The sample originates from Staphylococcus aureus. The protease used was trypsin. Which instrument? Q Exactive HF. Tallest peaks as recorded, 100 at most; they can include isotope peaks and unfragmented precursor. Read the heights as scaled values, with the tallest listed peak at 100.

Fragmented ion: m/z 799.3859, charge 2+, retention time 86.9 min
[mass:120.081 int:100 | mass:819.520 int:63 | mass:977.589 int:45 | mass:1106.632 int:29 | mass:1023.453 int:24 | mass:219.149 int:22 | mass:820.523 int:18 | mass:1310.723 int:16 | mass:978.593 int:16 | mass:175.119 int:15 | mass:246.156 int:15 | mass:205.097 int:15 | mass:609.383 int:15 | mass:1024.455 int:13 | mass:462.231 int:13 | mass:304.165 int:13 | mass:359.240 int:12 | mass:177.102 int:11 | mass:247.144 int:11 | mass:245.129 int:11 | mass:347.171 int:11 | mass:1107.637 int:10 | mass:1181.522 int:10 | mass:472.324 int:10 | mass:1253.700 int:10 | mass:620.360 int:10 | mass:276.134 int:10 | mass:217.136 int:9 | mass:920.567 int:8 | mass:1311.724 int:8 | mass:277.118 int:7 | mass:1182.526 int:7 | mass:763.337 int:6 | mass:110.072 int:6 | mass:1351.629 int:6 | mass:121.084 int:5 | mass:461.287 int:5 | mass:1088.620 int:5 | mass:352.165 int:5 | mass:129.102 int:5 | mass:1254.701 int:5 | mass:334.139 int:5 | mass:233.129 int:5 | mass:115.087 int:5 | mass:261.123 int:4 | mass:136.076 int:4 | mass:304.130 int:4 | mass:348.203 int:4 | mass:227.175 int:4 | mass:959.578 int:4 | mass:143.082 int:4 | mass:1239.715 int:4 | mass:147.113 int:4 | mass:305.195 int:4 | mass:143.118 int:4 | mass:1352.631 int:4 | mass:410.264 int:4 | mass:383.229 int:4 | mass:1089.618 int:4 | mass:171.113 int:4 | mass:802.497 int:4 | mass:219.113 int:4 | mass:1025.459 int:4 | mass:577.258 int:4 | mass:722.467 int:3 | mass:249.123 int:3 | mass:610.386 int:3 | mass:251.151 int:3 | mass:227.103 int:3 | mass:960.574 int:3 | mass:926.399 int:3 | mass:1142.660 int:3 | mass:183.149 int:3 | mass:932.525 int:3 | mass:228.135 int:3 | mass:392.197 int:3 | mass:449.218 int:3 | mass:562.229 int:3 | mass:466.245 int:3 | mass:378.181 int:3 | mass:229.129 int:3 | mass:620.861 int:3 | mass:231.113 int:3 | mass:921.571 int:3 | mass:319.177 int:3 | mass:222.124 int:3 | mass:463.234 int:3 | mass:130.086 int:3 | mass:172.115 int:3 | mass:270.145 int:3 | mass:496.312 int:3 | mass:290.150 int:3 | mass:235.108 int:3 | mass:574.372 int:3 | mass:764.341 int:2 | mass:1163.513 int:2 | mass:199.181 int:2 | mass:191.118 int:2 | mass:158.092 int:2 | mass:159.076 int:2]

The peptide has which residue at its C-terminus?
R = arginine.

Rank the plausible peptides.
FVGLGTPYWDSEAR, 99%

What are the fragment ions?
y1 (175.119); y2 (246.156); y4 (462.231); y5 (577.258); y6 (763.337); y7 (926.399); y8 (1023.453); y10 (1181.522); y12 (1351.629); b2 (247.144); b3 (304.165); y1-NH3 (158.092); y2-NH3 (229.129); y10-H2O (1163.513); a2 (219.149); int. GLG (228.135); int. PYWD (562.229); imm(F) (120.081); imm(Y) (136.076); imm(F) M+1 (121.084); y4 M+1 (463.234); y6 M+1 (764.341); y8 M+1 (1024.455); y8 M+2 (1025.459); y10 M+1 (1182.526); y12 M+1 (1352.631)

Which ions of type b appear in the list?
b2 and b3.

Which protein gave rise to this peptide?
Glycerol kinase (glpK, P63741), residues 347 to 360.